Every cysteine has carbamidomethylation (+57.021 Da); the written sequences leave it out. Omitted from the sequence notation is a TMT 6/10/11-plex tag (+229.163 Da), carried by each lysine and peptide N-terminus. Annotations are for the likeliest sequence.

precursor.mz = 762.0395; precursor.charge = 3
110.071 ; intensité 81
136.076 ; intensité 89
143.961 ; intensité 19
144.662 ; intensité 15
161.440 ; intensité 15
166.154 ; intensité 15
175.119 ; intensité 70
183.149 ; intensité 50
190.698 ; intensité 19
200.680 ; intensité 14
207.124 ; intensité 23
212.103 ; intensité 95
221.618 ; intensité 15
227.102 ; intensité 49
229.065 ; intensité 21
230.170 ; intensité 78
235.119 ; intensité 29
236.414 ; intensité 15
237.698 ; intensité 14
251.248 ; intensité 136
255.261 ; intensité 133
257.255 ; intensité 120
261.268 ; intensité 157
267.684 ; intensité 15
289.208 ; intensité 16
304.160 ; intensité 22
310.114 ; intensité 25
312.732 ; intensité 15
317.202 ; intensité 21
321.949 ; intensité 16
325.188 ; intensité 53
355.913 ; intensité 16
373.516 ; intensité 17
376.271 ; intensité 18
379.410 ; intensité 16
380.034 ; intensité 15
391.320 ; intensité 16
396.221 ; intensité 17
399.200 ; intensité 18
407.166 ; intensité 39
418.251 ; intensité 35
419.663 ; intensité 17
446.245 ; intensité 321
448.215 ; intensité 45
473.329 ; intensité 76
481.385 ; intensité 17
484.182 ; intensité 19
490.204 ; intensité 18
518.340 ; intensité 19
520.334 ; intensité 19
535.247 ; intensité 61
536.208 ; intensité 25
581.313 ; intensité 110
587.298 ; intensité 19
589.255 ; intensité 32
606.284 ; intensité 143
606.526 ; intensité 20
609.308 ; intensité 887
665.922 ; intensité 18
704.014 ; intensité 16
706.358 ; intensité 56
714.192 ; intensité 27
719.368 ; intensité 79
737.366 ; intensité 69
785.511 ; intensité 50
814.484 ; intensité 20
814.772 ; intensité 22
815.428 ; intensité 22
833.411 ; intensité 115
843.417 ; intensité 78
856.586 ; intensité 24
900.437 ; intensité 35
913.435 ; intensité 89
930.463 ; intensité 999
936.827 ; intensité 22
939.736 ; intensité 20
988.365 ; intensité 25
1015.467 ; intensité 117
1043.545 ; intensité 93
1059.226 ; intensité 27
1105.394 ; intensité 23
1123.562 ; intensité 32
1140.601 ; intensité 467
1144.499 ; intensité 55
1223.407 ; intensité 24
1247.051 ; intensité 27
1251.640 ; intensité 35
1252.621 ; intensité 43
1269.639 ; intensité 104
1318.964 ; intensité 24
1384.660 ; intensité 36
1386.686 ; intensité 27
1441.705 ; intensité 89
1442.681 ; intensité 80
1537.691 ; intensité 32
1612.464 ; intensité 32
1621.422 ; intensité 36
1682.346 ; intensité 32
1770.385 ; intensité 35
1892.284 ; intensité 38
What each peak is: 930.463 y9 | 609.308 b3 | 1140.601 y11 | 446.245 b2 | 606.284 y6 | 1015.467 b7 | 833.411 y8 | 581.313 a3 | 1269.639 y12 | 212.103 internal PN | 1043.545 y10 | 136.076 Y immonium | 913.435 y9-NH3 | 110.071 H immonium | 719.368 y7 | 843.417 b5 | 230.170 intact tag | 175.119 y1 | 535.247 y5 | 706.358 b4 | 325.188 internal LPN | 227.102 internal EP | 448.215 y4 | 1252.621 y12-NH3 | 407.166 internal PHGD | 1384.660 y13 | 900.437 b6 | 1251.640 y12-H2O | 418.251 a2 | 589.255 y6-NH3 | 235.119 internal PH | 310.114 internal HGD | 536.208 internal PHGDE | 207.124 internal PH-CO | 304.160 y2 | 815.428 a5 | 317.202 b1 | 396.221 internal PNLA | 289.208 a1
Likeliest peptide: SEYPHGDEPLPNLASGSER
How sure: 99%
Other candidates: nothing close
Formula: C95[13C]4H151N26[15N]O35; Precursor mass error: -0.2 ppm; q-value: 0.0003; Protein match: Protein phosphatase 1 regulatory subunit 32 (MGAL_10B083336, A0A8B6DUH0); Protein positions: 236-254; Taxon: Mytilus galloprovincialis; Order not shown by the fragments: G16-S17

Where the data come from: The sample under study is from Mytilus galloprovincialis. The sample: run type: fraction series; material: gills; mixed conditions: control, solvent control (acetone) and TDCPP 10 µg/L at 7 and 28 days; extract: high pH reversed-phase peptide fraction; fraction: fraction 4. Protease: trypsin. The data come from LTQ Orbitrap Elite.